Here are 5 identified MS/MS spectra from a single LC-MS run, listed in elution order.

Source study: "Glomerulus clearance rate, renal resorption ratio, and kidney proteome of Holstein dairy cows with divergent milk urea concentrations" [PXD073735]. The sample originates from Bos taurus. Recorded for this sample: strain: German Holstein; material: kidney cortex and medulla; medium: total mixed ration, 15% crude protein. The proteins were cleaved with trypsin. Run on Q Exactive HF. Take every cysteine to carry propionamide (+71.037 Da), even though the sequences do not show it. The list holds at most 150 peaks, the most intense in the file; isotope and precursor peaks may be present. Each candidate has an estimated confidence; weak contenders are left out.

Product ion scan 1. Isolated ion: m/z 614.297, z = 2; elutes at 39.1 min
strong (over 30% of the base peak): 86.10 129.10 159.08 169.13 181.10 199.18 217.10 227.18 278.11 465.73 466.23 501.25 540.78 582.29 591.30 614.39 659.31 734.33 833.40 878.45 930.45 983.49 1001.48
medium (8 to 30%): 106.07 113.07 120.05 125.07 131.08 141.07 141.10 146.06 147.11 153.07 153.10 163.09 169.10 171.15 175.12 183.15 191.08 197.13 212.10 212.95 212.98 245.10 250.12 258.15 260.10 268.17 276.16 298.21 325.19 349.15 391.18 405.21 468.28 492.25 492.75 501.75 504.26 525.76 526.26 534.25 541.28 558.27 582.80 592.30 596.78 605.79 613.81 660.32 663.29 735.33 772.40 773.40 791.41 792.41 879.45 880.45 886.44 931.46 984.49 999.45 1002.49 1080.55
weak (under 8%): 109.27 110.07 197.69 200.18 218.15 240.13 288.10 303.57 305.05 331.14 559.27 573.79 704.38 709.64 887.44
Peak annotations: 86.10: imm. L/I, 120.05: a(1), 175.12: y(1), 181.10: b(2)-CH4SO, 217.10: a(2), 245.10: b(2), 325.19: int PNL, 492.25: y(8) 2+, 492.75: y(8) 2+ M+1, 501.25: y(3), 540.78: y(9) 2+, 541.28: y(9) 2+ M+1, 558.27: y(4), 559.27: y(4) M+1, 582.29: prec-CH4SO 2+, 582.80: prec-CH4SO 2+ M+1, 605.79: prec-NH3 2+, 659.31: y(5), 660.32: y(5) M+1, 772.40: y(6), 773.40: y(6) M+1, 886.44: y(7), 983.49: y(8), 984.49: y(8) M+1, 1080.55: y(9)
Plausible peptides: {"M[+15.9949]PPNLTGYYR": 0.99}
Further peaks fit a co-eluting peptide: LIAPVAEEETR, charge 2, m/z 614.33; its peaks: 227.18: b(2), 298.21: b(3), 405.21: y(3), 534.25: y(4), 663.29: y(5), 734.33: y(6), 833.40: y(7), 930.45: y(8)

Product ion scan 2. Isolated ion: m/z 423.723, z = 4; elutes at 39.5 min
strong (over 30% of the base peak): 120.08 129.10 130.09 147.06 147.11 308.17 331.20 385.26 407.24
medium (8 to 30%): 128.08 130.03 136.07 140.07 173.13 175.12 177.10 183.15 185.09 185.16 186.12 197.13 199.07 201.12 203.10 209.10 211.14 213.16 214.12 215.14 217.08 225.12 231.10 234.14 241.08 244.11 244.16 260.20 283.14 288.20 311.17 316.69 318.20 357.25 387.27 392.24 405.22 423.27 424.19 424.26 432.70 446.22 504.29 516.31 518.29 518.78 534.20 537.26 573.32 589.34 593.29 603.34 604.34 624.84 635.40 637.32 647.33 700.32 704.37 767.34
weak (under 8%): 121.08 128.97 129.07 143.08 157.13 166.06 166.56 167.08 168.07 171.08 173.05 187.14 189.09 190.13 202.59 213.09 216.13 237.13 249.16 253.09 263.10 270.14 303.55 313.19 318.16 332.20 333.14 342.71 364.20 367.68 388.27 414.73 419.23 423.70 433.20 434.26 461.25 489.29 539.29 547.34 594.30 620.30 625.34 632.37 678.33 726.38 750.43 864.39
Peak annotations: 129.10: y(1)-H2O, 130.09: y(1)-NH3, 147.11: y(1), 203.10: a(2), 213.09: b(2)-H2O, 231.10: b(2), 260.20: y(2), 342.71: y(6) 2+, 392.24: y(7) 2+, 434.26: y(4), 518.29: y(9) 2+, 518.78: y(9) 2+ M+1, 547.34: y(5), 624.84: y(11) 2+, 625.34: y(11) 2+ M+1
Plausible peptides: {"TENVNVHDVHLSSLK": 0.90}
Further peaks fit a co-eluting peptide: AHVVPCFDPSK, charge 3, m/z 424.21; its peaks: 209.10: b(2), 234.14: y(2), 308.17: b(3), 331.20: y(3), 407.24: b(4), 446.22: y(4), 504.29: b(5), 593.29: y(5), 678.33: b(6), 767.34: y(6), 864.39: y(7)

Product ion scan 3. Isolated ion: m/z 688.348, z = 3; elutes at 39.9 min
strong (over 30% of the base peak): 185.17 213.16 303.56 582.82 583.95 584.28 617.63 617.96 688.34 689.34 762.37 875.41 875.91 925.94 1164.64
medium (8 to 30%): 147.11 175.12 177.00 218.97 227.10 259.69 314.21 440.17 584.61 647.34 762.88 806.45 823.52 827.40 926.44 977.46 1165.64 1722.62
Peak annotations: 147.11: y(1), 185.17: a(2), 213.16: b(2), 227.10: int PE, 314.21: b(3), 582.82: y(10) 2+, 583.95: y(15) 3+, 584.28: y(15) 3+ M+1, 584.61: y(15) 3+ M+2, 617.63: y(16) 3+, 617.96: y(16) 3+ M+1, 647.34: y(11) 2+, 688.34: prec 3+, 762.37: y(13) 2+, 823.52: y(7), 875.41: y(15) 2+, 875.91: y(15) 2+ M+1, 925.94: y(16) 2+, 926.44: y(16) 2+ M+1, 1164.64: y(10), 1165.64: y(10) M+1
Plausible peptides: {"LVTPEDDEPDEPRPVVQK": 0.90}

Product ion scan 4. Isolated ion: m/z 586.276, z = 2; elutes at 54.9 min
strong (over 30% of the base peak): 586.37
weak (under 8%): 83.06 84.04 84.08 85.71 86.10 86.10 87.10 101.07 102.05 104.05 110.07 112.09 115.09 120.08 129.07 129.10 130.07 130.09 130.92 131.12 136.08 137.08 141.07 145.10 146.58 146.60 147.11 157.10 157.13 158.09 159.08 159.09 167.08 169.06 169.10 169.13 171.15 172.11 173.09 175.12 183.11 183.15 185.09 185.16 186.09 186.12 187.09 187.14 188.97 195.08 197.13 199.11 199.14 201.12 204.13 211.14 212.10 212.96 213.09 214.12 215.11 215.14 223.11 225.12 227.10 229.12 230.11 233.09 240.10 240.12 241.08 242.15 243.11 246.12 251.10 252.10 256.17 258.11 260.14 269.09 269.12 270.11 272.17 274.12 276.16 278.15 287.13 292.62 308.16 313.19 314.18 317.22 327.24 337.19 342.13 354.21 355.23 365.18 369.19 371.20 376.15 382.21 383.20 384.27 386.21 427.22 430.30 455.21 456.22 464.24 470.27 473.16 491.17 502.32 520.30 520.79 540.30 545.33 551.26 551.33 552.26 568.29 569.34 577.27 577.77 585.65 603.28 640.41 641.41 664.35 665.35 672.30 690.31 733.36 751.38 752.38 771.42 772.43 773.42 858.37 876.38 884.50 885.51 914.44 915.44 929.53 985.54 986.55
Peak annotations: 84.04: imm. E-H2O, 84.08: imm. K-NH3, 86.10: imm. L/I, 87.10: imm. L/I M+1, 101.07: a(1), 102.05: imm. E, 104.05: imm. M, 129.10: y(1)-H2O, 130.09: y(1)-NH3, 136.08: imm. Y, 137.08: imm. Y M+1, 147.11: y(1), 159.09: imm. W, 230.11: a(2), 240.10: b(2)-H2O, 241.08: b(2)-NH3, 258.11: b(2), 260.14: y(2)-H2O, 278.15: y(2), 464.24: y(3), 491.17: b(4)-NH3, 551.26: y(4), 552.26: y(4) M+1, 577.27: prec-H2O 2+, 577.77: prec-H2O 2+ M+1, 603.28: b(5)-H2O, 664.35: y(5), 665.35: y(5) M+1, 690.31: b(6)-H2O, 733.36: y(6)-H2O, 751.38: y(6), 752.38: y(6) M+1, 876.38: b(7)-H2O, 914.44: y(7), 915.44: y(7) M+1
Plausible peptides: {"QEYSLSWMK": 0.99}

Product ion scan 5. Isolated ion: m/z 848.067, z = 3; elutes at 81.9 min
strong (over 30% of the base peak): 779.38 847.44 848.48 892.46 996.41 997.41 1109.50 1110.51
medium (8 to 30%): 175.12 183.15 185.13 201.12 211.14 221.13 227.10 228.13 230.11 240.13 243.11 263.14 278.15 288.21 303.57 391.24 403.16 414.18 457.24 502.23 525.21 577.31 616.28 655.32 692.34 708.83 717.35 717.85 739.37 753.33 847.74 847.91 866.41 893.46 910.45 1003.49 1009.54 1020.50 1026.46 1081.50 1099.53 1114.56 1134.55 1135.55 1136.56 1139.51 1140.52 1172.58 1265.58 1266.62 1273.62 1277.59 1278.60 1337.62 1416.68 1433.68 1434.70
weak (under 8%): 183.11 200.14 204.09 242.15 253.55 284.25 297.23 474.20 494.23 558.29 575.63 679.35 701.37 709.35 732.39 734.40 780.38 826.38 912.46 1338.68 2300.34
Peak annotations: 183.11: int LS-H2O, 183.15: int IP-CO, 201.12: int LS, 211.14: int IP, 242.15: int QL, 243.11: int NQ, 278.15: y(2), 391.24: y(3), 403.16: b(3), 414.18: int PAMN, 474.20: b(4), 494.23: int HQDI, 502.23: int LSDW, 577.31: y(4), 616.28: b(6), 655.32: int PAMNQL, 692.34: y(5), 708.83: y(12)-NH3 2+, 717.35: y(12) 2+, 717.85: y(12) 2+ M+1, 753.33: b(7), 779.38: y(6), 780.38: y(6) M+1, 892.46: y(7), 996.41: b(9), 997.41: b(9) M+1, 1003.49: y(8)-NH3, 1020.50: y(8), 1081.50: a(10), 1109.50: b(10), 1110.51: b(10) M+1, 1134.55: y(9), 1135.55: y(9) M+1, 1136.56: y(9) M+2, 1265.58: y(10), 1277.59: b(12), 1278.60: b(12) M+1, 1416.68: y(12)-NH3, 1433.68: y(12)
Plausible peptides: {"[-17.0265]-QYQAAAHQDIPAMNQLSDWLMK": 0.99}